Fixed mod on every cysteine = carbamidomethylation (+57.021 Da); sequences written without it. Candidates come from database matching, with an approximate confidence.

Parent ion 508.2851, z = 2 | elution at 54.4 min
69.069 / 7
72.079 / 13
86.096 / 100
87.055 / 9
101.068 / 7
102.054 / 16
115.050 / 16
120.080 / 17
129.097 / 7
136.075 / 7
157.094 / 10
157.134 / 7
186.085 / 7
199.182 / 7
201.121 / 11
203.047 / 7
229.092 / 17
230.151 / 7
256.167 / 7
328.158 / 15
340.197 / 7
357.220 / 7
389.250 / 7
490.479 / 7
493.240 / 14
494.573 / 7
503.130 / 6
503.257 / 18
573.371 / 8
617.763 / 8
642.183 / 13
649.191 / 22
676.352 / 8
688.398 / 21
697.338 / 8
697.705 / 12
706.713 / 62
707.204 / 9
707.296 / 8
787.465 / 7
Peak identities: y(3) +TIR at 389.250 | y(5) +IA at 573.371 | y(6) +D at 688.398 | y(7) +V at 787.465 | b(1) +[+43.0058]-A at 115.050 | b(2) +N at 229.092 | b(3) +V at 328.158 | a(1) at 87.055 | imm(V) at 72.079 | imm(L/I) at 86.096
Peptide candidates:
1. [+43.0058]-ANVDIATIR, probability 0.90
Precursor mass error: +9.7 ppm
Bonds covered: 5 of 8
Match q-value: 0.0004
Order not fixed by the main ion series: I5-A6, T7-R9

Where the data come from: The sample was sourced from Haloferax mediterranei ATCC 33500. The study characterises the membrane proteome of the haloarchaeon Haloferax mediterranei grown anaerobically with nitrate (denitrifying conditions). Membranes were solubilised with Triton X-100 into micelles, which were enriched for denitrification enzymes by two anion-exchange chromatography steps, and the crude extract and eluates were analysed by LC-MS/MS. Membrane pellet solubilised with Triton X-100, enriched by DEAE-Sepharose then Q-Sepharose; TCA precipitation, reduction, alkylation, trypsin in-solution digestion, C18 desalting; Agilent 1290 LC with AdvanceBio peptide mapping column, 6550 QTOF, positive ESI, Auto MS/MS top 20. The sample: strain: R-4 (ATCC 33500); material: membrane fraction (detergent micelles); genotype: wild type; treatment: anaerobic with 50 mM nitrate (denitrifying); time: 6 days anaerobic incubation; medium: 20% salt water with 0.5% yeast extract; extract: Triton X-100 solubilised membrane proteins; method: reversed-phase peptide LC, positive ESI QTOF, Auto MS/MS. The protein sample was treated with trypsin for digestion. For these spectra the fragmentation method was CID.